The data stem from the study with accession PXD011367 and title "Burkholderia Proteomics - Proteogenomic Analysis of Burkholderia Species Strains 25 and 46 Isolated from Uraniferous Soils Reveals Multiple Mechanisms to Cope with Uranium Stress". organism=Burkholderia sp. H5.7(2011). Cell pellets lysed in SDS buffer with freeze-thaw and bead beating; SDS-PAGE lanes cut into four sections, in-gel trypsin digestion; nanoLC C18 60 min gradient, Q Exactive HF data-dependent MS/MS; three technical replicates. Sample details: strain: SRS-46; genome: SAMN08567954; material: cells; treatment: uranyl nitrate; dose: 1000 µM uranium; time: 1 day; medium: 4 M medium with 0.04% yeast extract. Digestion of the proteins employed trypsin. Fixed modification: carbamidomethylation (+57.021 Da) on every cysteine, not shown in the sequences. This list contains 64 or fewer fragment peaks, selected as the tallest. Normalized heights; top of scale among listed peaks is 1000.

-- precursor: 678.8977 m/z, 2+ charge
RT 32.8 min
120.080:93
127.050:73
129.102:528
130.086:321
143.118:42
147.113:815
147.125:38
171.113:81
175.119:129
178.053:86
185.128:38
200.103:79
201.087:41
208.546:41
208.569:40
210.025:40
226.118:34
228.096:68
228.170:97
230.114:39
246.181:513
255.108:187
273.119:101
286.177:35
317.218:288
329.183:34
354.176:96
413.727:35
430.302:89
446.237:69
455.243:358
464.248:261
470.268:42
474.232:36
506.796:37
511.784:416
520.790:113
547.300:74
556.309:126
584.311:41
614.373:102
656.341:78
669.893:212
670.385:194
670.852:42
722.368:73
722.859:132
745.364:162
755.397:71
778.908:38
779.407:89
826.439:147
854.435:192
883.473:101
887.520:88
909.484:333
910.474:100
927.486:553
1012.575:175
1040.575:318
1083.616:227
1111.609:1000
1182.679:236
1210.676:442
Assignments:
129.102 y1-18
130.086 y1-17
143.118 int VA-28
147.113 y1
171.113 int VA
185.128 int AL
201.087 b2
228.170 y2-18
246.181 y2
286.177 a3
317.218 y3
413.727 b8^2
430.302 y4
455.243 b9-18^2
464.248 b9^2
470.268 b4
511.784 b10-18^2
520.790 b10^2
547.300 b11-18^2
556.309 b11^2
614.373 y12^2
656.341 b6
669.893 precursor-18^2
670.385 precursor-17^2
755.397 b7
826.439 b8
887.520 y9
909.484 b9-18
927.486 b9
1012.575 a10
1040.575 b10
1083.616 a11
1111.609 b11
1182.679 a12
1210.676 b12
Ranked matches:
1. EALRGEVATLAVK (99%)
Mods: none | Elemental formula: C59H105N17O19 | Calculated monoisotopic mass: 1355.7773 Da | Mass error: +2.6 ppm | Cleavages seen: 10 of 12 | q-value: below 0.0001 | Source protein: ATP synthase subunit b (atpF, A0A119HCR3) | Observed mass: 1355.781 Da